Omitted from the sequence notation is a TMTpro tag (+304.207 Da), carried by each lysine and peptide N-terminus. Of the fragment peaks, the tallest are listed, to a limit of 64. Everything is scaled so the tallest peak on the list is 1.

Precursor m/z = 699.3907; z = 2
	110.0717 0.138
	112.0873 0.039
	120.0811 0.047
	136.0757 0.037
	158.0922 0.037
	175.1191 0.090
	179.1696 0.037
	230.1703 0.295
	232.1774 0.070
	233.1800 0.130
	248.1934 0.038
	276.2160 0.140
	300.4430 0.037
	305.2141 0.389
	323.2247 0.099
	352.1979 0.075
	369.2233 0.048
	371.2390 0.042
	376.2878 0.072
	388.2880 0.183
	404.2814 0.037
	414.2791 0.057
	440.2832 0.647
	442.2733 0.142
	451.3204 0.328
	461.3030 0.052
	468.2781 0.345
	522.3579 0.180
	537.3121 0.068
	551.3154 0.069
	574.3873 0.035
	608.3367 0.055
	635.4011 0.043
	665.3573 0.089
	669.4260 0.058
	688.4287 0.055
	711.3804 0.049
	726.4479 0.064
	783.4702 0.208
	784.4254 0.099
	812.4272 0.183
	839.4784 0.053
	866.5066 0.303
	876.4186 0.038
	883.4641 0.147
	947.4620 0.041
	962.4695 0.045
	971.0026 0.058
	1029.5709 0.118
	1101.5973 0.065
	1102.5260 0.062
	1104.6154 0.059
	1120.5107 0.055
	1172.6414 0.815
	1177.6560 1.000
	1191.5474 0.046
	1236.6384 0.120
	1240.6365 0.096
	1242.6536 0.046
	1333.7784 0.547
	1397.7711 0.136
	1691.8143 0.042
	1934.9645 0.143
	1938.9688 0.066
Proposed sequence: YM(+15.99)GGFAK (prob. 99%)
Modifications: oxidation on M2; Elemental formula: C52[13C]14H102N10[15N]4O16S; Monoisotopic mass: 1396.7670 Da; Bond coverage: 6 of 6; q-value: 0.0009; Protein match: NADH dehydrogenase [ubiquinone] 1 beta subcomplex subunit 3 (NDUFB3, O43676); Protein positions: 53-59; Species: Homo sapiens; Neutral mass: 1396.767 Da; Residues the ladder does not order: none
Peak labels: y1 (451.3204) | y2 (522.3579) | y3 (669.4260) | y4 (726.4479) | y5 (783.4702) | b1 (468.2781) | b5 (876.4186) | b6 (947.4620) | y6-CH4SO (866.5066) | b2-CH4SO (551.3154) | b3-CH4SO (608.3367) | b4-CH4SO (665.3573) | b5-CH4SO (812.4272) | b6-CH4SO (883.4641) | a1 (440.2832) | precursor (1397.7711) | F immonium (120.0811) | Y immonium (136.0757) | intact tag (305.2141)

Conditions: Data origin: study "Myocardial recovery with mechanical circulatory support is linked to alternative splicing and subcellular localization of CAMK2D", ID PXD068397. Sample organism: Homo sapiens. Protein cleavage by trypsin. The mass spectrometer was Q Exactive HF-X. Peaks come from MaxQuant's processed lists, in which most multiply charged fragments are given as 1+.